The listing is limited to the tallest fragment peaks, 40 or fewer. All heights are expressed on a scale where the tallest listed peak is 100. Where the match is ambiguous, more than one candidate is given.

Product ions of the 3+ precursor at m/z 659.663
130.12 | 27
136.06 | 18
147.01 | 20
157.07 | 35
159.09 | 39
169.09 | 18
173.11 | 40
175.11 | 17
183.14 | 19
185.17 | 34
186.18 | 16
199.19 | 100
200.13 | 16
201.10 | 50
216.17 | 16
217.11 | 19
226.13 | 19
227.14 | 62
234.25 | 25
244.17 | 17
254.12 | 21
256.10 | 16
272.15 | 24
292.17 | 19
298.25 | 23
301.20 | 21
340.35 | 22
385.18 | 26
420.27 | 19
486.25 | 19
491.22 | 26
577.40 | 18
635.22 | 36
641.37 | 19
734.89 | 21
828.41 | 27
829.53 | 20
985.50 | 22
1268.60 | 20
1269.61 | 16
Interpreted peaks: 147.01 -> y1+, 234.25 -> y2+, 420.27 -> y3+, 491.22 -> y4+, 985.50 -> y8+, 227.14 -> b2+, 298.25 -> b3+, 130.12 -> y1-NH3+, 216.17 -> y2-H2O+, 217.11 -> y2-NH3+, 577.40 -> y10-H3PO4++, 1268.60 -> y11-H3PO4+, 635.22 -> y11-H3PO4++, 199.19 -> a2+, 734.89 -> y13-H3PO4++ or b13-H2O++, 159.09 -> immonium W, 1269.61 -> y11-H3PO4+ isotope
Top candidate: LIALSIDS[+79.9663]VEDHLAWSK - 90%; else LIALS[+79.9663]IDSVEDHLAWSK - 5%
Mods: phosphorylation on S8
Elemental formula: C86H138N21O30P
Explained intensity: 49%
Backbone bonds with an ion: 7 of 16
Protein: Peroxiredoxin-6 (Prdx6, O08709)
Taxon: Mus musculus
Order not fixed by the main ion series: L4-V9, E10-L13

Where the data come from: The sample derives from Mus musculus. Data acquired on Orbitrap Fusion Lumos. Fragment masses are of low resolution, good to about 0.5 m/z.